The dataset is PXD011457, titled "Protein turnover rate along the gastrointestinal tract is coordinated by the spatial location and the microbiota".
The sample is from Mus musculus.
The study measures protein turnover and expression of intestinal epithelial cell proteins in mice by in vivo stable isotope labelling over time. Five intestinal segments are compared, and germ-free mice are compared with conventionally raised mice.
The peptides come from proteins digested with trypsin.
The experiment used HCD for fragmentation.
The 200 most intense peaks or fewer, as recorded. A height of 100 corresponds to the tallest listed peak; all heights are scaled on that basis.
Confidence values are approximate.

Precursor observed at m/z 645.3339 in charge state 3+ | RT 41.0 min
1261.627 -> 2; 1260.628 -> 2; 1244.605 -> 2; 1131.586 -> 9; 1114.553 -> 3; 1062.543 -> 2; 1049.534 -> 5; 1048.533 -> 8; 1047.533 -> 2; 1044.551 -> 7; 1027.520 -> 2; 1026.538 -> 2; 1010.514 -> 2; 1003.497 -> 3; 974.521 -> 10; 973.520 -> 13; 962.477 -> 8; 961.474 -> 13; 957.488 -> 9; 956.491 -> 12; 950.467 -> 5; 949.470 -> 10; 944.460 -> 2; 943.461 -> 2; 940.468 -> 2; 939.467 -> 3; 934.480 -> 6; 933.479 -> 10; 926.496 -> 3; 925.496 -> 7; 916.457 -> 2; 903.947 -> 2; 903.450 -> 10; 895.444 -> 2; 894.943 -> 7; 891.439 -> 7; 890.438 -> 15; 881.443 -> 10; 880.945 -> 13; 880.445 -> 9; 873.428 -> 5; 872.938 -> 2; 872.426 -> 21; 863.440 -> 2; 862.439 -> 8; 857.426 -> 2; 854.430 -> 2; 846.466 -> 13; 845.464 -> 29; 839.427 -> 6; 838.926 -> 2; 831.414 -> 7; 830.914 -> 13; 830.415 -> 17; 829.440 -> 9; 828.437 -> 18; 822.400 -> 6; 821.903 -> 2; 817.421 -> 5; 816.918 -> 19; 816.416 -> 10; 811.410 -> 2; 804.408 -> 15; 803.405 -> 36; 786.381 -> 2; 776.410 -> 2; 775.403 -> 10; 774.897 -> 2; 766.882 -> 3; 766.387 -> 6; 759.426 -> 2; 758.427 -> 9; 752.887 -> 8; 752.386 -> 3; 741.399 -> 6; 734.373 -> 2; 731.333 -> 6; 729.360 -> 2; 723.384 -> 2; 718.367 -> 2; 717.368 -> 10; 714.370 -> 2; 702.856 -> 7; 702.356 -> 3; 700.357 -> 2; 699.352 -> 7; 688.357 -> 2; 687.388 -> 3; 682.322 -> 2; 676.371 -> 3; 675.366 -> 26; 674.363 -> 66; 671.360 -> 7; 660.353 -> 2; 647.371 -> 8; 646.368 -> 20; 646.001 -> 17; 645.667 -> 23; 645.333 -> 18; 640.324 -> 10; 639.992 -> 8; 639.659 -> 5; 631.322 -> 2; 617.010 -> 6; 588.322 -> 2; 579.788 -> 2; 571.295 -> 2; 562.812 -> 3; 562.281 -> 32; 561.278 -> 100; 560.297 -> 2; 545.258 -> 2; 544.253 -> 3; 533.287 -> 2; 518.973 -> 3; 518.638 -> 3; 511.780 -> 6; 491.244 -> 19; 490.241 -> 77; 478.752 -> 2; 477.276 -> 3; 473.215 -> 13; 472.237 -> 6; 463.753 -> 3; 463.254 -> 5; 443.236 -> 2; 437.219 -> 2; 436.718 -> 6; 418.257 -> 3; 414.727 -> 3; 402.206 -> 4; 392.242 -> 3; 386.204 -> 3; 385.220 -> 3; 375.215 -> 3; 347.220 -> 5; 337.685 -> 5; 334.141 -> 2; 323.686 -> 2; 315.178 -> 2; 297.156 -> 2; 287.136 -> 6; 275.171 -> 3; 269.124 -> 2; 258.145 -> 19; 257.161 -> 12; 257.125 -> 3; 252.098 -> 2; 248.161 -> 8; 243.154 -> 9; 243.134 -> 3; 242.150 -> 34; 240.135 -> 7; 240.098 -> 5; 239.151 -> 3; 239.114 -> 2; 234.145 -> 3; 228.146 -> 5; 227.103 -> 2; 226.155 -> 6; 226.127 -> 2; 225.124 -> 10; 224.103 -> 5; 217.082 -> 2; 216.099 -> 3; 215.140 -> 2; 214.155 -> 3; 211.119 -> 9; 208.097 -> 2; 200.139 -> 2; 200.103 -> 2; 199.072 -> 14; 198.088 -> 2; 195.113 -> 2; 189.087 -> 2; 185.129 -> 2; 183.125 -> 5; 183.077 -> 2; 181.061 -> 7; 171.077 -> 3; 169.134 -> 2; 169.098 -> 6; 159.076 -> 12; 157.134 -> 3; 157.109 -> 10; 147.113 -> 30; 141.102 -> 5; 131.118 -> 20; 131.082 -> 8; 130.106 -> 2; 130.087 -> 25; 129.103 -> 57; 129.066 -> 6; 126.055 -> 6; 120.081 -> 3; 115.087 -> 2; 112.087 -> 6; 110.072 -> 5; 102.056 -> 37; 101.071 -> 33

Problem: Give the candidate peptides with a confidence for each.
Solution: RAFDAIESAQSARQQQK
Estimated confidence: near certain
Next best: none found

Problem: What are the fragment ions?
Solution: 147.113 is y1 | 275.171 is y2 | 687.388 is y5 | 758.427 is y6 | 845.464 is y7 | 973.520 is y8 | 1044.551 is y9 | 1131.586 is y10 | 1260.628 is y11 | 228.146 is b2 | 375.215 is b3 | 490.241 is b4 | 561.278 is b5 | 674.363 is b6 | 337.685 is b6^2 | 803.405 is b7 | 402.206 is b7^2 | 890.438 is b8 | 961.474 is b9 | 702.356 is b13^2 | 766.387 is b14^2 | 830.415 is b15^2 | 129.103 is y1-H2O | 130.087 is y1-NH3 | 257.161 is y2-H2O | 258.145 is y2-NH3 | 385.220 is y3-H2O | 386.204 is y3-NH3 | 741.399 is y6-NH3 | 828.437 is y7-NH3 | 956.491 is y8-NH3 | 478.752 is y8-NH3^2 | 1026.538 is y9-H2O | 1027.520 is y9-NH3 | 1114.553 is y10-NH3 | 714.370 is y13-NH3^2 | 880.445 is y16-H2O^2 | 211.119 is b2-NH3 | 473.215 is b4-NH3 | 544.253 is b5-NH3 | 786.381 is b7-NH3 | 872.426 is b8-H2O | 436.718 is b8-H2O^2 | 943.461 is b9-H2O | 821.903 is b15-NH3^2 | 347.220 is a3 | 533.287 is a5 | 646.368 is a6 | 862.439 is a8 | 933.479 is a9 | 639.659 is precursor-NH3^3 | 645.333 is precursor^3 | 131.082 is int(SA-CO) | 157.134 is int(AI-CO) | 159.076 is int(SA) | 185.129 is int(AI) | 189.087 is int(ES-CO) | 198.088 is int(QS-H2O) | 199.072 is int(ES-H2O) | 200.103 is int(AQ) | 215.140 is int(IE-CO) | 216.099 is int(QS) | 217.082 is int(ES) | 225.124 is int(IE-H2O) | 243.134 is int(IE) | 257.125 is int(QQ) | 269.124 is int(SAQ-H2O) | 287.136 is int(SAQ) | 315.178 is int(SAR) | 334.141 is int(AFD) | 443.236 is int(QSAR) | 101.071 is immonium Q | 102.056 is immonium E | 112.087 is immonium R-NH3 | 120.081 is immonium F | 130.106 is y1-H2O 13C | 226.127 is int(IE-H2O) 13C | 437.219 is b8-H2O^2 13C | 491.244 is b4 13C | 545.258 is b5-NH3 13C | 562.281 is b5 13C | 639.992 is precursor-NH3^3 13C | 640.324 is precursor-NH3^3 13C2 | 645.667 is precursor^3 13C | 646.001 is precursor^3 13C2 | 647.371 is a6 13C | 675.366 is b6 13C | 676.371 is b6 13C2 | 759.426 is y6 13C | 766.882 is b14^2 13C | 804.408 is b7 13C | 829.440 is y7-NH3 13C | 830.914 is b15^2 13C | 831.414 is b15^2 13C2 | 846.466 is y7 13C | 863.440 is a8 13C | 873.428 is b8-H2O 13C | 880.945 is y16-H2O^2 13C | 881.443 is y16-H2O^2 13C2 | 891.439 is b8 13C | 934.480 is a9 13C | 944.460 is b9-H2O 13C | 957.488 is y8-NH3 13C | 962.477 is b9 13C | 974.521 is y8 13C | 1261.627 is y11 13C

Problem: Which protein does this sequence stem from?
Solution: Intermembrane lipid transfer protein VPS13C (Vps13c, Q8BX70), residues 3716 to 3732.

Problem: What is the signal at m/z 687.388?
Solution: Ion: y5. m/z: 687.388. Corresponds to the last 5 residues (RQQQK), charge 1+.